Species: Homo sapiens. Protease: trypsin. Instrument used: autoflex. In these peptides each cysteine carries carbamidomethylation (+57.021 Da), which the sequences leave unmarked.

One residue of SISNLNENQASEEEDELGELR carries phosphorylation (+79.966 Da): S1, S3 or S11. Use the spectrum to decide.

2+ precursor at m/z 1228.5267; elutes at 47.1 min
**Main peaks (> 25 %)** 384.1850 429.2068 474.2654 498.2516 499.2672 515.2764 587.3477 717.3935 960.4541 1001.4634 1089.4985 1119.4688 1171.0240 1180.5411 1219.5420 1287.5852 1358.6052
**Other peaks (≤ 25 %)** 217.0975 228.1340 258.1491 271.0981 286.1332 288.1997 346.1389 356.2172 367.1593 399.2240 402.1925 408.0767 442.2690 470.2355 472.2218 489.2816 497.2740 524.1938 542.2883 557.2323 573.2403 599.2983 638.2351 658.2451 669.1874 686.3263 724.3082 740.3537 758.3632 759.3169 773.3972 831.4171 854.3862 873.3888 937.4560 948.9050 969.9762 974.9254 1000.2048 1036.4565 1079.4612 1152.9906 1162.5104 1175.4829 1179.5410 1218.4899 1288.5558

For b4 at 402.1925, b5 at 515.2764 and b7 at 758.3632, S11 gives a match and placement on S3 gives none. Looking at b4 at 402.1925, b5 at 515.2764 and b7 at 758.3632, the match is with S11, not with S1. S11 bears the modification, and the peptide is SISNLNENQAS[+79.9663]EEEDELGELR.

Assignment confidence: 99%
Ion assignments:
  228.1340 internal NL
  288.1997 y2
  384.1850 b4-H2O
  402.1925 b4
  429.2068 internal SNLN
  474.2654 y4
  497.2740 b5-H2O
  498.2516 b5-NH3
  515.2764 b5
  587.3477 y5
  740.3537 b7-H2O
  758.3632 b7
  831.4171 y7
  854.3862 b8-H2O
  960.4541 y8
  1079.4612 y19-H3PO4(2+)
  1089.4985 y9
  1119.4688 y19-H2O(2+)
  1179.5410 precursor-H3PO4(2+)
  1358.6052 y12-H3PO4